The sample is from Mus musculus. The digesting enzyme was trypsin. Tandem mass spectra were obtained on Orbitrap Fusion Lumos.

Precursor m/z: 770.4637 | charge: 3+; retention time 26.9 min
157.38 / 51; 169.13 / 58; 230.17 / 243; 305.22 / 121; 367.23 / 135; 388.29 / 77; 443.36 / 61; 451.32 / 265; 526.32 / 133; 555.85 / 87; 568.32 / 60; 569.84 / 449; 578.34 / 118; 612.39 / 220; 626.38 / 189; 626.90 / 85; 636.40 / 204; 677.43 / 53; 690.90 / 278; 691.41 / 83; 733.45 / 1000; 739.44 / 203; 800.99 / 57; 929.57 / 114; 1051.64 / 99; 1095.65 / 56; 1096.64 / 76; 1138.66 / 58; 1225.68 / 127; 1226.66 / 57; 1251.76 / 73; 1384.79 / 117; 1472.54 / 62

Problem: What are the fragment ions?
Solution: {"305.22": "intact tag", "367.23": "y4(2+)", "451.32": "y1", "526.32": "b4(2+)", "569.84": "b5(2+)", "626.38": "b6(2+)", "636.40": "y3", "690.90": "b7(2+)", "733.45": "y4", "739.44": "b8(2+)", "929.57": "y6", "1051.64": "b4", "1138.66": "b5", "1251.76": "b6"}

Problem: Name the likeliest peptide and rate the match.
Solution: {"(+304.21)-K(+304.21)GQESIEPVPGQK(+304.21)": "99%"}

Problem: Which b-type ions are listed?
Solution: b4, b5, b6, b7 and b8.